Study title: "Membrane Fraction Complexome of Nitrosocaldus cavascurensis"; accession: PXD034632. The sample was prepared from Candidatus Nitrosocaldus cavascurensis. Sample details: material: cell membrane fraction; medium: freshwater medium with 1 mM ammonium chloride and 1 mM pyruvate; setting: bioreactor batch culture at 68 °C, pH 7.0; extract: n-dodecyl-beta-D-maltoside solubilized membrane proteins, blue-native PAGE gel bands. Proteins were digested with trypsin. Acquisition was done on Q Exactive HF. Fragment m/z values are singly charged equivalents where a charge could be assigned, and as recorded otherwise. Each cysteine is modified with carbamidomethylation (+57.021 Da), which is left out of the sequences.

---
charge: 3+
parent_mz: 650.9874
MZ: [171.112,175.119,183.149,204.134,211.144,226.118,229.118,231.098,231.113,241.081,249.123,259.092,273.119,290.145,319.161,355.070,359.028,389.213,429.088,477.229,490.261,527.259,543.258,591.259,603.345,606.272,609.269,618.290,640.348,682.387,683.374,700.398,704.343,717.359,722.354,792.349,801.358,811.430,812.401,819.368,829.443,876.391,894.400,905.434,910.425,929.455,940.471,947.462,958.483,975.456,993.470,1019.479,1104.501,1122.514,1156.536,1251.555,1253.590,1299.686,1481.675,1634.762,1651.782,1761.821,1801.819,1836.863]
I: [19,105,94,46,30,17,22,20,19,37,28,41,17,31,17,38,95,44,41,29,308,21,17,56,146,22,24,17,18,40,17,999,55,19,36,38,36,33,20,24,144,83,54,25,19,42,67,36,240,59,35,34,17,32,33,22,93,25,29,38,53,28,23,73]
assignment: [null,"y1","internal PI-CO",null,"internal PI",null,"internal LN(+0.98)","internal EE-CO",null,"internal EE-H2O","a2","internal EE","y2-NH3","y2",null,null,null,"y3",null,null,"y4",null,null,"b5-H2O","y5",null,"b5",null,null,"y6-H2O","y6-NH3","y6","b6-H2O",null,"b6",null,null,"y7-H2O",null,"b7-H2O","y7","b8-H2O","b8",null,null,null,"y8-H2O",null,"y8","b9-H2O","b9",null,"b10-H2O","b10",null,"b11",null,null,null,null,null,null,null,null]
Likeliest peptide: EFKGM(+15.99)LN(+0.98)GVEEPITVDR
Confidence: 0.98
Modifications: oxidation on M5 and deamidation on N7
Chemical formula: C84H135N21O30S
Theoretical neutral mass: 1949.9404 Da
Precursor mass error: -0.0 ppm
Matched intensity: 73%
Protein's organism: Candidatus Nitrosocaldus
Neutral mass: 1949.940 Da